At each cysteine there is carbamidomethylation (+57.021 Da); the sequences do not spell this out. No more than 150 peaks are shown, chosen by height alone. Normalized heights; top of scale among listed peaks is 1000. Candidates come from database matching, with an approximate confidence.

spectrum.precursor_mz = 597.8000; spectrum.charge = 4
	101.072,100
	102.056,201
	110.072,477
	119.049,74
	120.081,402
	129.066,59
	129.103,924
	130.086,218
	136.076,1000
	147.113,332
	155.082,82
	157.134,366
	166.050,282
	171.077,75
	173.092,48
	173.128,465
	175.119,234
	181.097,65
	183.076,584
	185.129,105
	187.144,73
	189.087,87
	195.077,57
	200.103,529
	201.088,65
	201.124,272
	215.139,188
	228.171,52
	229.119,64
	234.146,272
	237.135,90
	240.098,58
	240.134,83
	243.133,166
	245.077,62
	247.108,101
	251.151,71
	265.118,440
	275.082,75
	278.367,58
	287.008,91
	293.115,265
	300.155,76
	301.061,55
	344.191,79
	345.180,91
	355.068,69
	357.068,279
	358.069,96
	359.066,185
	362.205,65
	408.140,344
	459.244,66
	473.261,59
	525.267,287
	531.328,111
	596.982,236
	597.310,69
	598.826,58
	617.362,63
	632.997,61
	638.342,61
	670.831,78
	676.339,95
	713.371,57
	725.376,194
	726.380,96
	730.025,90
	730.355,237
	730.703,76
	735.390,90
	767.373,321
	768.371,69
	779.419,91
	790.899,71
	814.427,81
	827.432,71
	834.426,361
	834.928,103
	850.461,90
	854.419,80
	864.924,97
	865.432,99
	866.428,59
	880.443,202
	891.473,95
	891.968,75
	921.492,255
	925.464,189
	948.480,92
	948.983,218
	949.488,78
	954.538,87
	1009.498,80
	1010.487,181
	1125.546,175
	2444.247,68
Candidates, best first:
* AQYEDIAQKSKAEAESLYQSK as its M+1 isotope	probable
Chemical formula: C103H163N27O38; Calculated mass: 2386.1652 Da; Matched intensity: 47%; Backbone bonds with an ion: 13 of 20; Species: Homo sapiens; Precursor neutral mass: 2387.171 Da (M+1 peak); Order not shown by the fragments: A1-Q2, Y3-E4, D5-I6, A7-K9, S10-K11, A12-E13
Labelled peaks: 147.113 y1 | 234.146 y2 | 362.205 y3 | 525.267 y4 | 638.342 y5 | 725.376 y6 | 854.419 y7 | 925.464 y8 | 1125.546 y10 | 670.831 y12(2+) | 834.426 y15(2+) | 948.480 y17(2+) | 730.025 y19(3+) | 200.103 b2 | 767.373 b14(2+) | 129.103 y1-H2O | 130.086 y1-NH3 | 344.191 y3-H2O | 345.180 y3-NH3 | 173.092 y3-NH3(2+) | 183.076 b2-NH3 | 300.155 int DIA | 408.140 int YED | 101.072 immonium Q | 102.056 immonium E | 136.076 immonium Y | 726.380 y6 isotope | 730.355 y19(3+) isotope | 834.928 y15(2+) isotope | 948.983 y17(2+) isotope | 949.488 y17(2+) 2nd isotope

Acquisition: Biological source: Homo sapiens. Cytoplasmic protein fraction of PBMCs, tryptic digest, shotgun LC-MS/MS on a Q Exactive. Sample details: material: peripheral blood mononuclear cells; treatment: inflammatory stimulation plus dexamethasone; extract: cytoplasmic proteins. Protease: trypsin. MS2 fragmentation method: HCD.